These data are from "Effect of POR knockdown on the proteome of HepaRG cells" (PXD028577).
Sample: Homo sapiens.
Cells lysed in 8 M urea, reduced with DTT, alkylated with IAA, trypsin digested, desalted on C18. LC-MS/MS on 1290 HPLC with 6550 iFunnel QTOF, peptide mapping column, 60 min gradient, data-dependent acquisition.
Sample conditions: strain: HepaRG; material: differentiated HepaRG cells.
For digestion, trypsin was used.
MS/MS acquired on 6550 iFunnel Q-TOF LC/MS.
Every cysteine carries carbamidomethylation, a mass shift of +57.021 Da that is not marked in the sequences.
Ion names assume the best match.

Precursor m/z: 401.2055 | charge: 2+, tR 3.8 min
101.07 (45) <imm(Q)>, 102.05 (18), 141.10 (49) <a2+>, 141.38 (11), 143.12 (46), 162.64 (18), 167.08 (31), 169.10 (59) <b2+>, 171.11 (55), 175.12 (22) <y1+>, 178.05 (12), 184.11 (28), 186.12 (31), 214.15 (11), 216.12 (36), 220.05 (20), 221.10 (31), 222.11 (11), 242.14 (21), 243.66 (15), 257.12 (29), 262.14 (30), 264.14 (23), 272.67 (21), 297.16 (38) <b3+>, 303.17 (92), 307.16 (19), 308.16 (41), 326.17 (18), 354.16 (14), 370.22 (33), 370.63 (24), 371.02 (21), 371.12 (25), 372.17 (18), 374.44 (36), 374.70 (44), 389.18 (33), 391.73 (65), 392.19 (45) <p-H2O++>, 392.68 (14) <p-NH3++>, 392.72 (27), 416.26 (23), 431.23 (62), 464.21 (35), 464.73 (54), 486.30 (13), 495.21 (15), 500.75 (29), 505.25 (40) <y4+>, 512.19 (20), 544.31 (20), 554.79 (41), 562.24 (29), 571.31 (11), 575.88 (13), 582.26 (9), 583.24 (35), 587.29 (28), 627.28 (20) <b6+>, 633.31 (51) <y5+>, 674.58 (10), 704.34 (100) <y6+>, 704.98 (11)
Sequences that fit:
#1 PAQQAMR (medium)
Precursor neutral mass: 800.396 Da